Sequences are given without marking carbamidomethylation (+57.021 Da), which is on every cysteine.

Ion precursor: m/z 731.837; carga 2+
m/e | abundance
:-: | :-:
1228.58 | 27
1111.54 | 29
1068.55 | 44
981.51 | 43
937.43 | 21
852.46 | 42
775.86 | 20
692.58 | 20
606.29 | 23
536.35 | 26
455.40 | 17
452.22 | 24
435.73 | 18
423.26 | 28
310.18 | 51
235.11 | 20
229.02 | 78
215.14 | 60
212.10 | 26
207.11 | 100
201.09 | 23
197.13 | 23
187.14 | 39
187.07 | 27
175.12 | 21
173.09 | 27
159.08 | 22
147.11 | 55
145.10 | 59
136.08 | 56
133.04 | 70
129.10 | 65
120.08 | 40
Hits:
  SFCSEGCVLLYK, probability 99%
Modifications: only the fixed ones
Molecular formula: C64H99N15O20S2
Theoretical neutral mass: 1461.6632 Da
Cleavages seen: 8 of 11
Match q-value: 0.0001
Protein's organism: Homo sapiens
Residues the ladder does not order: S1-F2, G6-V8
Fragment matches: 207.11 = a2, 133.04 = Imm-C(cam), 129.10 = y1-H2O, 136.08 = Imm-Y, 147.11 = y1, 310.18 = y2, 1068.55 = y9, 981.51 = y8, 852.46 = y7, 120.08 = Imm-F, 423.26 = y3, 1228.58 = y10, 187.07 = int. EG, 536.35 = y4, 606.29 = y10-NH3(2+), 159.08 = int. EG-CO, 235.11 = b2

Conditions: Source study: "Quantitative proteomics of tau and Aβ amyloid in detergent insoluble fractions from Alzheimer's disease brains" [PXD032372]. Sample from Homo sapiens. Sample conditions: material: frontal cortex; clinical group: Alzheimer's disease. The digestion used trypsin. Acquisition: HCD on Orbitrap Eclipse.